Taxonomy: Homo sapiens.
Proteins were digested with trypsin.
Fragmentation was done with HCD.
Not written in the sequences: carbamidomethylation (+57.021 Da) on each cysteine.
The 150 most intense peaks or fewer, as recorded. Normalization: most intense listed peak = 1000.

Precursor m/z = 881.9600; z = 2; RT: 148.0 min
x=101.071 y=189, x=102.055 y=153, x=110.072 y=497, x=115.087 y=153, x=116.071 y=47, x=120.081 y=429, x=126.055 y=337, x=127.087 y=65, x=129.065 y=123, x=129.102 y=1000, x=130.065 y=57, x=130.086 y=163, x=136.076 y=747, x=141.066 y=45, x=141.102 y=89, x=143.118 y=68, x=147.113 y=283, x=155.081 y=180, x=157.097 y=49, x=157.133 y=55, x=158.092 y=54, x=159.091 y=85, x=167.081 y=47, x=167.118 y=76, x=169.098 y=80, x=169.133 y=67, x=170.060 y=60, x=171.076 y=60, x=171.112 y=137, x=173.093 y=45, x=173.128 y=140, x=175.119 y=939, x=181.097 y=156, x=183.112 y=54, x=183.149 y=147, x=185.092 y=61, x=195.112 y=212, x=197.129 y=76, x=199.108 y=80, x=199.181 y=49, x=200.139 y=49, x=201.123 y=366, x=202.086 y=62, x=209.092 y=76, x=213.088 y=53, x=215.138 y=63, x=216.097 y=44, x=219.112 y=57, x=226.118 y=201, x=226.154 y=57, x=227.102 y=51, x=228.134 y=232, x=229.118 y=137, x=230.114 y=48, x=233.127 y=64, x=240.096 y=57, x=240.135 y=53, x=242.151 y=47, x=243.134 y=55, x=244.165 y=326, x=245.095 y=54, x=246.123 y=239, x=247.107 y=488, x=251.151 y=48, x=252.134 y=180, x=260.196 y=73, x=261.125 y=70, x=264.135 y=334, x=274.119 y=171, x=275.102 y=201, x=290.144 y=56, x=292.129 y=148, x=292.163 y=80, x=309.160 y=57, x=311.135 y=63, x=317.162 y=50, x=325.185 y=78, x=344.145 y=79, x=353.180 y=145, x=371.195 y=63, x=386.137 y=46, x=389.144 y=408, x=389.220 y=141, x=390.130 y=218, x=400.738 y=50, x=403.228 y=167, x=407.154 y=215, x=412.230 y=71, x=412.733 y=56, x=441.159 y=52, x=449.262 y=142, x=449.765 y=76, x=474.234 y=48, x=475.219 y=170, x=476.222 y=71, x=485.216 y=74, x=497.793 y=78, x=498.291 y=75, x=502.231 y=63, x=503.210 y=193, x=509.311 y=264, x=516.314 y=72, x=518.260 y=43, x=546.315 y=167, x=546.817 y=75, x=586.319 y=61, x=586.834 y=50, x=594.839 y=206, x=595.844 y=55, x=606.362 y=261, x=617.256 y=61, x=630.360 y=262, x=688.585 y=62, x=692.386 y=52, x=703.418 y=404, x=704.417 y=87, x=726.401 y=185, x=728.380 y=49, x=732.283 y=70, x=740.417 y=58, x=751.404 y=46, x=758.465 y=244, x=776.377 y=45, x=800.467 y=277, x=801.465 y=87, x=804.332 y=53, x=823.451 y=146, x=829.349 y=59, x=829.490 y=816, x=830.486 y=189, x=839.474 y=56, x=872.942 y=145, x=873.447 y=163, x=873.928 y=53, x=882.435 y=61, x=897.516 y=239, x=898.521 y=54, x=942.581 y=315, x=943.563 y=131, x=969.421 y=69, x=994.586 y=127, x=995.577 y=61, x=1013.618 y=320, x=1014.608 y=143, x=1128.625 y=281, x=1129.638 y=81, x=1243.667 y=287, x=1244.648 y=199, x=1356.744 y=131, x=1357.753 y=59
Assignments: y1 at 175.119 | y2 at 290.144 | y3 at 403.228 | y4 at 516.314 | y5 at 630.360 | y6 at 758.465 | y7 at 829.490 | y8 at 942.581 | y9 at 1013.618 | y10 at 1128.625 | y11 at 1243.667 | y12 at 1356.744 | b2 at 292.129 | b3 at 407.154 | y1-NH3 at 158.092 | b2-H2O at 274.119 | b2-NH3 at 275.102 | b3-H2O at 389.144 | b3-NH3 at 390.130 | b4-H2O at 502.231 | b4-NH3 at 503.210 | b5-H2O at 617.256 | b6-H2O at 732.283 | b13-H2O²⁺ at 728.380 | a1 at 101.071 | a2 at 264.135 | prec-H2O²⁺ at 872.942 | DID internal at 344.145 | DAIA internal at 371.195 | imm Y at 136.076 | y7 M+1 at 830.486 | prec-H2O²⁺ M+1 at 873.447 | y10 M+1 at 1129.638 | y12 M+1 at 1357.753
Peptide: QYDIDDAIAKNLIDR
Estimated confidence: probable
Formula: C76H123N21O27
Calculated mass: 1761.8897 Da
Precursor error: +8.9 ppm
Protein: Plectin (PLEC, Q15149)
Location: 4339-4353
Organism: Homo sapiens